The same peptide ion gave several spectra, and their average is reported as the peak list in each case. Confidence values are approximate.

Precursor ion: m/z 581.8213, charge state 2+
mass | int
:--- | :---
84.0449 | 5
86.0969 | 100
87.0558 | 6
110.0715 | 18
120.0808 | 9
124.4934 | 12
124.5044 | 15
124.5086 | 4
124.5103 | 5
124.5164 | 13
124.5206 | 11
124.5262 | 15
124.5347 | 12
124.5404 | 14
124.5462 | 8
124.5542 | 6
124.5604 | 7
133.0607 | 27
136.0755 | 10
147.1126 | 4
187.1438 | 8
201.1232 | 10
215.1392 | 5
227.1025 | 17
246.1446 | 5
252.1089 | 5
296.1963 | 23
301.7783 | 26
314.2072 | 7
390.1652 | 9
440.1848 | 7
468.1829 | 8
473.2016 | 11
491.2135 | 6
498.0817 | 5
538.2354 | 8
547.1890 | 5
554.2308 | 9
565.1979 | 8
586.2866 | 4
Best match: LSIIPEYTLN [0.90]
Modified residues: none
Backbone bonds with an ion: 4 of 9
Protein match: Ferrienterobactin receptor (fepA, P05825)
Protein's organism: Escherichia coli
Matched peaks:
mz,ion
84.0449,imm E-H2O
86.0969,imm L/I
87.0558,imm N
133.0607,y1
136.0755,imm Y
201.1232,b2
246.1446,y2
296.1963,b3-H2O
314.2072,b3
390.1652,internal PEY
491.2135,internal PEYT

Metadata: This sample is of Escherichia coli origin. Fragment ions were generated by HCD.